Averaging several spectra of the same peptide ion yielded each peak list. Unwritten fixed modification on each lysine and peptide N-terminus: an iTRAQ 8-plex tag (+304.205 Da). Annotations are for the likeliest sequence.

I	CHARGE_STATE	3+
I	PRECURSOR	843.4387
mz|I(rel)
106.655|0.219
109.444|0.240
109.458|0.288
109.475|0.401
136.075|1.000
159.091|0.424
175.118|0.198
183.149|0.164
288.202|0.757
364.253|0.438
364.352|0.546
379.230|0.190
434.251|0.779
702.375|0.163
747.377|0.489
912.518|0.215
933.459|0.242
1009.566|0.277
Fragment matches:
m/z 175.118: y1+
m/z 288.202: y2+
m/z 702.375: y6+
m/z 912.518: y8+
m/z 1009.566: y9+
m/z 434.251: b1+
m/z 747.377: b4+
m/z 933.459: b5+
m/z 379.230: int. PPLA
m/z 136.075: imm(Y)
m/z 159.091: imm(W)
Putative peptide: EPSEWLYYFPPLAVEDLR
Estimated confidence: very likely
Modifications: only the fixed ones | Explained intensity: 67% | Cleavages seen: 8 of 17 | Protein's organism: Arabidopsis thaliana

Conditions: Sample origin: Arabidopsis thaliana. Fragmentation | HCD.